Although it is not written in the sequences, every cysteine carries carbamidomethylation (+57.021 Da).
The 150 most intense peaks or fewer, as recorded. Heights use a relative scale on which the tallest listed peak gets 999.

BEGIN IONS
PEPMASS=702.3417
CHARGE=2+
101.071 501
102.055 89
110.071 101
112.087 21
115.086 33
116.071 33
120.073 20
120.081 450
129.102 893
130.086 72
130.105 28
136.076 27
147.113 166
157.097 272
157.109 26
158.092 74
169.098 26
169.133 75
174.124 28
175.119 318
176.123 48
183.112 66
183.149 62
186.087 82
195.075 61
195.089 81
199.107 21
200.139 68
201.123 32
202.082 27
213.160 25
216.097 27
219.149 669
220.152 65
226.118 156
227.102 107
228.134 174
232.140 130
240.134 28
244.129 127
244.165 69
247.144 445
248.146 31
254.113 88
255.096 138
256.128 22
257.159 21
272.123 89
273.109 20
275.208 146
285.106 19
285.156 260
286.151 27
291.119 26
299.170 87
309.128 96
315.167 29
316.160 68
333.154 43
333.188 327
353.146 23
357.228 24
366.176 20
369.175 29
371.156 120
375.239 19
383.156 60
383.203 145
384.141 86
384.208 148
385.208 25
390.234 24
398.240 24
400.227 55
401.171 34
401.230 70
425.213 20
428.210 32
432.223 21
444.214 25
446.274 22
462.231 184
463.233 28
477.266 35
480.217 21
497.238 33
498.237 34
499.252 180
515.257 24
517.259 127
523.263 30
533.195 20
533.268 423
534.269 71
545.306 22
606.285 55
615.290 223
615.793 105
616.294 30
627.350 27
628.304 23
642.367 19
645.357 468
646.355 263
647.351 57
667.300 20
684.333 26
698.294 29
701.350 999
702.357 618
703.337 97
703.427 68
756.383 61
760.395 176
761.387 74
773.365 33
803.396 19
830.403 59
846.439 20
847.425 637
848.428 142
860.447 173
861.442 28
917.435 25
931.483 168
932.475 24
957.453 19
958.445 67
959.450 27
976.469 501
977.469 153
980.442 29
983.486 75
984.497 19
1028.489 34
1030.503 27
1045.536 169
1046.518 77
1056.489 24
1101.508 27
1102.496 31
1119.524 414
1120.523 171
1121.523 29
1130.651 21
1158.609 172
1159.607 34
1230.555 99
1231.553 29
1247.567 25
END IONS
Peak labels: 175.12 [y1 +R], 232.14 [y2 +G], 333.19 [y3 +T], 462.23 [y4 +E], 533.27 [y5 +A], 760.40 [y7 +NL], 847.43 [y8 +S], 976.47 [y9 +E], 1119.52 [y10 +E[Methyl]], 157.10 [b2 +GV], 285.16 [b3 +Q], 428.21 [b4 +E[Methyl]], 157.11 [y1-H2O], 158.09 [y1-NH3], 316.16 [y3-NH3], 515.26 [y5-H2O], 315.17 [y6-NH3²⁺], 830.40 [y8-NH3], 1101.51 [y10-H2O], 1102.50 [y10-NH3], 1230.56 [y11-NH3], 615.29 [y11-H2O²⁺], 129.10 [a2], 257.16 [a3], 200.14 [int. VQ-CO], 202.08 [int. SN], 228.13 [int. VQ], 244.13 [int. QE[Methyl]-CO], 254.11 [int. QE[Methyl]-H2O], 255.10 [int. E[Methyl]E-H2O], 272.12 [int. QE[Methyl]], 273.11 [int. E[Methyl]E], 299.17 [int. NLA], 101.07 [immonium Q], 102.06 [immonium E], 112.09 [immonium R-NH3], 130.11 [a2 13C], 176.12 [y1 13C], 463.23 [y4 13C], 534.27 [y5 13C], 615.79 [y11-H2O²⁺ 13C], 616.29 [y11-H2O²⁺ 13C2], 848.43 [y8 13C], 977.47 [y9 13C], 1120.52 [y10 13C], 1121.52 [y10 13C2], 1231.55 [y11-NH3 13C]
Candidates: {"GVQE[Methyl]ESNLAETGR": "probable"}
Modified residues: methylation on E4
Elemental formula: C56H94N18O24
Monoisotopic mass: 1402.6688 Da
Mass error: +0.0 ppm
Matched intensity: 45%
Bond coverage: 10 of 12
From protein: ATP synthase subunit alpha, mitochondrial (atp-1, P37211)
Position in protein: 59-71
Protein's organism: Neurospora crassa
Measured neutral mass: 1402.669 Da

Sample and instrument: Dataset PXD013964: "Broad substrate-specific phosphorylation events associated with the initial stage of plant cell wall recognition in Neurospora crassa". Organism of origin: Neurospora crassa. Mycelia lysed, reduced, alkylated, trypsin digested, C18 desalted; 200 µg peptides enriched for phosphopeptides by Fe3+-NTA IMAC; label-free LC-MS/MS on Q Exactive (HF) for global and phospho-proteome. Recorded for this sample: strain: FGSC 2489; genotype: wild type; medium: Vogel's salts, pre-grown on 2% sucrose; treatment: glucomannodextrins; dose: 2 mM; time: 2 minute. Protein cleavage by trypsin.